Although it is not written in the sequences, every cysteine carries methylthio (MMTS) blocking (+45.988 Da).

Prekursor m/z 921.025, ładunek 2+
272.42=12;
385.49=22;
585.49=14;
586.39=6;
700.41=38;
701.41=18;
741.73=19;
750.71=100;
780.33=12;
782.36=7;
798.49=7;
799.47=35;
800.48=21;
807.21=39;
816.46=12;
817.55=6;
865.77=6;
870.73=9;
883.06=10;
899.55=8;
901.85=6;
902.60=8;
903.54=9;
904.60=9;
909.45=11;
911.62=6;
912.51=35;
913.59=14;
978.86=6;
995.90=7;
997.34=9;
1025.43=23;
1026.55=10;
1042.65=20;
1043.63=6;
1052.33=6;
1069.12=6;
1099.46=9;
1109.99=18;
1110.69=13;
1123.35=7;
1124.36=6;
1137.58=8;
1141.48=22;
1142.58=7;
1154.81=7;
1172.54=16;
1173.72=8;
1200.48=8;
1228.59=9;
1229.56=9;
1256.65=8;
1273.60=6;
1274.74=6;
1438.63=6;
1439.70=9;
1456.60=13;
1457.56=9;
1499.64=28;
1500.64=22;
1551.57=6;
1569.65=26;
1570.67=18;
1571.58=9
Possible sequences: {"EVLPETFILVDSLLPR": "99%"}
Modified residues: none
Chemical formula: C86H141N19O25
Intensity explained: 68%
Order taken from the database: E1-V2, P4-E5, S12-L13, P15-R16
Fragment ions:
  585.49 y5
  586.39 y5 isotope
  700.41 y6
  701.41 y6 isotope
  750.71 y13++
  782.36 y7-NH3
  798.49 b7-H2O
  799.47 y7
  800.48 y7 isotope
  807.21 y14++
  816.46 b7
  817.55 b7 isotope
  911.62 b8-H2O
  912.51 y8
  913.59 y8 isotope
  1025.43 y9
  1026.55 y9 isotope
  1042.65 b9
  1043.63 b9 isotope
  1141.48 b10
  1142.58 b10 isotope
  1154.81 y10-H2O
  1172.54 y10
  1173.72 y10 isotope
  1273.60 y11
  1274.74 y11 isotope
  1438.63 b13-H2O
  1456.60 b13
  1457.56 b13 isotope
  1499.64 y13
  1500.64 y13 isotope
  1569.65 b14
  1570.67 b14 isotope

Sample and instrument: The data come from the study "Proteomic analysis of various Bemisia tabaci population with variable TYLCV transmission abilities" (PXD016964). This one is from Bemisia tabaci. Recorded for this sample: material: whole adult insects; medium: cotton seedlings. Digested with trypsin. The experiment used LTQ Orbitrap Velos as its mass spectrometer. Low-resolution MS/MS; allow 0.5 m/z on fragment masses.